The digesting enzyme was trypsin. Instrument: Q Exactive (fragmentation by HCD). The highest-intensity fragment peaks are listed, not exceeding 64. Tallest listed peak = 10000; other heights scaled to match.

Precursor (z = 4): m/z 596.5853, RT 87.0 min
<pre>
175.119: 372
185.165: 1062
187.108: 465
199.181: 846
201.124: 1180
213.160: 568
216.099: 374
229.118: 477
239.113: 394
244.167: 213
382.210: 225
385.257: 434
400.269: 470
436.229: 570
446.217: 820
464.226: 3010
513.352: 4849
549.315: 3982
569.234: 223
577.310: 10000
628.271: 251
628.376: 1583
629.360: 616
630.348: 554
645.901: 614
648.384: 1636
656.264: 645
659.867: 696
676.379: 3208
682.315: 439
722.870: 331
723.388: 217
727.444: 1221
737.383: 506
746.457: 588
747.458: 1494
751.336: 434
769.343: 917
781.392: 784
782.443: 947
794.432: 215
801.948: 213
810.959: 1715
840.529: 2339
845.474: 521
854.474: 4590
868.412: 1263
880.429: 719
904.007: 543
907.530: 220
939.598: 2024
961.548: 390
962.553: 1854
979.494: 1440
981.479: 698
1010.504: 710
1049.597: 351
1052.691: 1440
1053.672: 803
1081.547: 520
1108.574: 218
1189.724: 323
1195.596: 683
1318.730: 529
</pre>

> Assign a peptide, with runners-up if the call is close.
RGYSLVSGGTDTHLVLVDLRPK (prob. 99%)

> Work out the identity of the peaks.
185.165 int(LV-CO)
187.108 int(VS)
201.124 int(SL)
213.160 int(LV)
216.099 int(GGT)
229.118 int(DL)
239.113 int(TH)
244.167 y2
382.210 b7++
400.269 y3
436.229 a4
446.217 b4-H2O
464.226 b4
513.352 y4
549.315 a5
577.310 b5
628.376 y5
645.901 y11++
648.384 a6
676.379 b6
722.870 b14++
727.444 y6
782.443 y14++
801.948 y15-H2O++
810.959 y15++
840.529 y7
845.474 y16-H2O++
854.474 y16++
904.007 y17++
939.598 y8
1052.691 y9

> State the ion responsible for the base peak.
mz=577.310; ion=b5; description=the first 5 residues (RGYSL), charge 1+

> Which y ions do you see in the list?
y2, y3, y4, y5, y6, y7, y8, y9, y11, y14, y15, y16 and y17.